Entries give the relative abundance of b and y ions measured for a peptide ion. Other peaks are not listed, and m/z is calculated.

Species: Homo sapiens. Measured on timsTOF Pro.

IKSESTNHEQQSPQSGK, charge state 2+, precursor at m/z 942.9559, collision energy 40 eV
458.261:20 <b4>
516.278:49 <y5>
603.310:49 <y6>
731.368:93 <y7>
897.442:44 <b8>
1026.485:38 <b9>
1125.528:100 <y10>
1239.571:55 <y11>

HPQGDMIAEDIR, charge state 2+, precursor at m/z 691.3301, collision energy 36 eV
235.119:32 <b2>
288.203:100 <y2>
363.178:16 <b3>
403.230:46 <y3>
420.199:22 <b4>
532.273:10 <y4>
603.310:22 <y5>
666.266:26 <b6>
716.394:28 <y6>
779.350:22 <b7>
847.434:8 <y7>
850.388:19 <b8>
962.461:38 <y8>
979.430:27 <b9>
1019.483:39 <y9>
1094.457:9 <b10>
1147.541:14 <y10>
1207.541:8 <b11>
1244.594:15 <y11>

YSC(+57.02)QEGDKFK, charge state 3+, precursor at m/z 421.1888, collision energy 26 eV
294.181:76 <y2>
422.276:43 <y3>
506.232:71 <y8(2+)>
537.303:65 <y4>
539.192:27 <b4>
549.748:70 <y9(2+)>
594.325:38 <y5>
723.367:100 <y6>
851.426:41 <y7>

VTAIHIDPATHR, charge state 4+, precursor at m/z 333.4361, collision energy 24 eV
312.178:37 <y2>
413.226:31 <y3>
424.237:39 <b8(2+)>
484.263:24 <y4>
565.807:39 <y10(2+)>
581.315:100 <y5>
696.342:14 <y6>
809.426:26 <y7>

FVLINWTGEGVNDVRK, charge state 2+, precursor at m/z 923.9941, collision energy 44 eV
247.144:19 <b2>
303.214:50 <y2>
360.228:100 <b3>
402.282:33 <y3>
473.312:51 <b4>
517.309:23 <y4>
587.355:28 <b5>
631.352:32 <y5>
730.421:30 <y6>
773.434:18 <b6>
787.442:19 <y7>
874.482:12 <b7>
916.485:9 <y8>
931.504:12 <b8>
973.506:16 <y9>
1074.554:37 <y10>
1260.633:18 <y11>
1374.676:20 <y12>
1487.760:5 <y13>

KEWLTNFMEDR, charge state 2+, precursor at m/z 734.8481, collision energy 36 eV
258.145:55 <b2>
290.146:71 <y2>
444.224:76 <b3>
550.229:79 <y4>
557.308:94 <b4>
658.356:30 <b5>
697.297:80 <y5>
772.399:100 <b6>
811.340:94 <y6>
912.388:67 <y7>
919.467:26 <b7>
1025.472:60 <y8>
1211.551:39 <y9>
1294.577:14 <b10>
1340.594:29 <y10>

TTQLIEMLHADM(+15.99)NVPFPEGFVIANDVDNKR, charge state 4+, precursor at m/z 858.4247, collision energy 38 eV
203.103:49 <b2>
331.161:37 <b3>
417.257:50 <y3>
444.245:55 <b4>
522.775:41 <y9(2+)>
532.284:30 <y4>
572.309:68 <y10(2+)>
631.352:23 <y5>
645.844:29 <y11(2+)>
686.372:49 <b6>
746.379:21 <y6>
787.402:36 <y14(2+)>
807.387:46 <b14(2+)>
855.913:10 <b15(2+)>
860.422:100 <y7>
860.936:40 <y15(2+)>
909.463:53 <y16(2+)>
931.459:21 <y8>
958.997:25 <y17(2+)>
1042.495:44 <b18(2+)>
1044.543:24 <y9>
1067.555:10 <b9>
1089.536:26 <y19(2+)>
1143.612:64 <y10>
1144.540:10 <b20(2+)>
1253.620:50 <b11>

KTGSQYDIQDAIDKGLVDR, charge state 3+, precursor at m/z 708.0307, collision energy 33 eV
389.214:47 <y3>
390.680:77 <b7(2+)>
493.785:86 <y9(2+)>
502.262:53 <b5>
551.299:45 <y10(2+)>
559.320:100 <y5>
568.765:92 <b10(2+)>
604.283:80 <b11(2+)>
687.415:64 <y6>
729.383:65 <y13(2+)>
780.352:57 <b7>
802.442:29 <y7>
867.439:13 <b16(2+)>
874.944:44 <y15(2+)>
893.436:33 <b8>
946.971:66 <y17(2+)>
986.563:66 <y9>
997.495:46 <y18(2+)>
1021.495:47 <b9>
1136.522:11 <b10>

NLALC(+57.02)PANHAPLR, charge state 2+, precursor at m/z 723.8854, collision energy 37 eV
228.134:50 <b2>
299.171:53 <b3>
385.256:29 <y3>
412.255:29 <b4>
456.293:46 <y4>
572.286:20 <b5>
593.352:31 <y5>
669.339:6 <b6>
707.395:12 <y6>
740.376:3 <b7>
778.432:19 <y7>
854.419:23 <b8>
875.485:100 <y8>
991.478:9 <b9>
1035.515:75 <y9>
1062.515:7 <b10>
1148.599:16 <y10>
1219.636:20 <y11>

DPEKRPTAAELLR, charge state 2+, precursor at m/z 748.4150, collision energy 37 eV
401.287:67 <y3>
626.326:32 <b5>
672.404:52 <y6>
870.504:71 <y8>
895.463:39 <b8>
1095.543:100 <b10>
1208.627:38 <b11>

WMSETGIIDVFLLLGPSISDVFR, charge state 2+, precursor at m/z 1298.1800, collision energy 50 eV
421.256:41 <y3>
536.283:36 <y4>
623.315:69 <y5>
635.249:32 <b5>
692.271:27 <b6>
805.355:55 <b7>
823.431:11 <y7>
918.439:36 <b8>
920.484:43 <y8>
977.505:100 <y9>
1033.466:46 <b9>
1090.589:41 <y10>
1203.673:29 <y11>
1505.771:68 <b13>
1618.855:11 <b14>
1675.876:26 <b15>

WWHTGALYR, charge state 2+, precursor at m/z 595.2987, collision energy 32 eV
373.166:45 <b2>
451.266:24 <y3>
510.225:39 <b3>
522.303:55 <y4>
579.325:100 <y5>
680.373:100 <y6>
817.432:92 <y7>
852.415:31 <b7>